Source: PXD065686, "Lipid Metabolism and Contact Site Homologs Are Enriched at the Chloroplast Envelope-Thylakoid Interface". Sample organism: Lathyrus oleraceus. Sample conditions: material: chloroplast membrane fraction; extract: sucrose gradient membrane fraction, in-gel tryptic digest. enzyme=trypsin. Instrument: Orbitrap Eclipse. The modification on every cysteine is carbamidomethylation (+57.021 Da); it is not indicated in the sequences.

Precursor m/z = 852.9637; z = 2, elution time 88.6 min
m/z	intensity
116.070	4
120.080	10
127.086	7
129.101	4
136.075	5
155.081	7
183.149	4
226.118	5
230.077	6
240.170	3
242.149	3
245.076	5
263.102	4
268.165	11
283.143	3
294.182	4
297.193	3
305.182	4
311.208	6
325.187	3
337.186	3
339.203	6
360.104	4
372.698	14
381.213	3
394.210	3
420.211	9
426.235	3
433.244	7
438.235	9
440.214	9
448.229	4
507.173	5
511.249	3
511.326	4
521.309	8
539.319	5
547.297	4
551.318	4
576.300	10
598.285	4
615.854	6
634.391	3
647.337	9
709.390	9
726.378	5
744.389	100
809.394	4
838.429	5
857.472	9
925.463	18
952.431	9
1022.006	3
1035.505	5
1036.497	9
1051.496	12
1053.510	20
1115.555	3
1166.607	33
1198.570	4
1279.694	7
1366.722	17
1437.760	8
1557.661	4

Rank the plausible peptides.
GPLASIIQSEGTIGSFK
Confidence: almost certain

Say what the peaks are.
1166.607	y11
925.463	y9
1366.722	y13
268.165	b3
120.080	imm. F
1036.497	y10-NH3
438.235	y4
709.390	y7
1437.760	y14
521.309	b6-H2O
1279.694	y12
155.081	b2
127.086	a2
339.203	b4
311.208	a4
1035.505	y10-H2O
838.429	y8
539.319	b6
551.318	y5
129.101	y1-H2O
511.326	a6
294.182	y2
242.149	int(IQ)
381.213	y3
240.170	a3
426.235	b5
634.391	b7-H2O